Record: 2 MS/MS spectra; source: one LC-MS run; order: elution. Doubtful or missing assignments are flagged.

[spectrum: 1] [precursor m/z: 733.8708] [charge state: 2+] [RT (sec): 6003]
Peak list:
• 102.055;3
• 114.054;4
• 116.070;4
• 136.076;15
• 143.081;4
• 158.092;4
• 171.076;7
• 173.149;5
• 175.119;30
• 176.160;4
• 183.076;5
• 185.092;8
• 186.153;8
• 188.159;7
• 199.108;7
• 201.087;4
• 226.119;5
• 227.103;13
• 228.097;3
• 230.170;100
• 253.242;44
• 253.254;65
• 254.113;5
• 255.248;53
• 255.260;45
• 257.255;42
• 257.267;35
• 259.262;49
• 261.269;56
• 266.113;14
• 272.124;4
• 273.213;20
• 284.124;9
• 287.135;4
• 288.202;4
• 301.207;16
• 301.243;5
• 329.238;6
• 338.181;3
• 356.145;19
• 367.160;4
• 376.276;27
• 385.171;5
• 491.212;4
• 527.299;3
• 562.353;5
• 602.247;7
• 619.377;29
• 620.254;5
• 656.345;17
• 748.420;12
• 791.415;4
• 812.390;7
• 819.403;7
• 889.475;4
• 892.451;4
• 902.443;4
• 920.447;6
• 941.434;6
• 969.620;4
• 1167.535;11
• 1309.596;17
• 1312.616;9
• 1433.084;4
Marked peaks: 376.28 -> y1 | 562.35 -> y2 | 619.38 -> y3 | 748.42 -> y4 | 114.05 -> b1 | 201.09 -> b2 | 183.08 -> b2-H2O | 284.12 -> b3-H2O | 385.17 -> b4-H2O | 102.06 -> E immonium | 230.17 -> whole tag
Candidate: [+42.0106]-ASTTSGTAEGWK[+229.1629] (leaning, 75%)

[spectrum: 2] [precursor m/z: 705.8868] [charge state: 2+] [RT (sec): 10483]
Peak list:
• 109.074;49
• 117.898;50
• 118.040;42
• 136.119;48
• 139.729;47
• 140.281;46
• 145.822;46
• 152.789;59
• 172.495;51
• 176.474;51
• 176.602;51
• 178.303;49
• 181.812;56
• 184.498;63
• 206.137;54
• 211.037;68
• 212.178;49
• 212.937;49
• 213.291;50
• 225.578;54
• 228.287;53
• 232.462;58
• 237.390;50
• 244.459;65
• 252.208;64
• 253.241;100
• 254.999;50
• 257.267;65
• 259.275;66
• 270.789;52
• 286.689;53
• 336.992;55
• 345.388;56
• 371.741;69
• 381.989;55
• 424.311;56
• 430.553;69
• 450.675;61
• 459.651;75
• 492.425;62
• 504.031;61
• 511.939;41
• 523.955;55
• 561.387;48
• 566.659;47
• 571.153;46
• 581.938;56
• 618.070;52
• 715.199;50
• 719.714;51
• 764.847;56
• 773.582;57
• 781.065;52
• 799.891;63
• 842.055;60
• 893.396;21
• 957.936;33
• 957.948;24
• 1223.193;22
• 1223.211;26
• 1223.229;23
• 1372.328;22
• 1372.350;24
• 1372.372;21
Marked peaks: no assignments
Candidate: unknown

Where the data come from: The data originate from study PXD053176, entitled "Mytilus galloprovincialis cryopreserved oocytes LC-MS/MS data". Species: Mytilus galloprovincialis. Conditions of this sample: material: oocytes; multiplexed conditions: seawater control, DMSO 1.5 M, ethylene glycol 1.5 M, each cryoprotectant with flash freezing or monitored slow freezing; fraction: 2. Digestion enzyme: trypsin. These spectra were measured on LTQ Orbitrap Elite.